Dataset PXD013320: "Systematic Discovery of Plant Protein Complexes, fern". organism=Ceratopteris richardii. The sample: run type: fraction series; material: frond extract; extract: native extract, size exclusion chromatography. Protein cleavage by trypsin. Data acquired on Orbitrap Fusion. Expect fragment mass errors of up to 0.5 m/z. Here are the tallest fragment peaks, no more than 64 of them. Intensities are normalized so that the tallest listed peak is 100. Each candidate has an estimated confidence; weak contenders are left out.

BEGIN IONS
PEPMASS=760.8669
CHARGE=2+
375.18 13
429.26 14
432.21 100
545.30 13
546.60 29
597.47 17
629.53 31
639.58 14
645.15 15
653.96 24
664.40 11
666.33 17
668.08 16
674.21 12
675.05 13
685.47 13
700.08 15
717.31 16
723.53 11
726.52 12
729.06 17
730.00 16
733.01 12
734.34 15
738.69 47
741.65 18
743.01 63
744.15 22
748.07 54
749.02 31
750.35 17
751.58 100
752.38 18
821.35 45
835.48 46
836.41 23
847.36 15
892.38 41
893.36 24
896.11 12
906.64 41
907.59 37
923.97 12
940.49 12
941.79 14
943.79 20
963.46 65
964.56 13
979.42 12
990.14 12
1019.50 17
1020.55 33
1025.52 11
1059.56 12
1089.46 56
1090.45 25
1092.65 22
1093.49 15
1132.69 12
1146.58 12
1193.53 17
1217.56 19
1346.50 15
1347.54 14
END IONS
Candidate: VDITEAAM(+15.99)ELGAER, probability 0.99
Molecular formula: C62H105N17O25S
Mass error: +0.3 ppm
Matched intensity: 42%
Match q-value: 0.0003
Source protein: Nucleoid-associated protein (KP509_29G037500, A0A8T2R610)
Residues: 126-139
Ion assignments: y3 = 375.18; b4 = 429.26; y4 = 432.21; y5 = 545.30; y11 2+ = 597.47; y12 2+ = 653.96; y6 = 674.21; parent-H2O 2+ = 751.58; y7 = 821.35; b8 = 847.36; y8 = 892.38; y8 13C = 893.36; y9 = 963.46; y9 13C = 964.56; b10 = 1089.46; b10 13C = 1090.45; b11 = 1146.58; y11 = 1193.53; b12 = 1217.56; b13 = 1346.50; b13 13C = 1347.54